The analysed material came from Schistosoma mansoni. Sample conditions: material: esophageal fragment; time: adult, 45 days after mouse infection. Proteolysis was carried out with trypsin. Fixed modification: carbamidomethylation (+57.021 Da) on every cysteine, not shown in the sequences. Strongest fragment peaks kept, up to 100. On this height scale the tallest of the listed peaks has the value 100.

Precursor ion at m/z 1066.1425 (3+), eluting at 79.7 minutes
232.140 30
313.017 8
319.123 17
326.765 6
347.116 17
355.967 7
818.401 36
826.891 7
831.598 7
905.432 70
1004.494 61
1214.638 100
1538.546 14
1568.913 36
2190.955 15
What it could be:
- CWFDDGFM(+15.99)HYYSPIFPIVSPSSVTDGR [highly likely, 90%]
Mods: oxidation on M8
Share of listed intensity explained: 80%
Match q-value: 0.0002
Measured neutral mass: 3195.406 Da
Peak labels:
ion	m/z
y2	232.140
a2	319.123
b2	347.116
y8	818.401
y9	905.432
y10	1004.494
y12	1214.638
b11	1538.546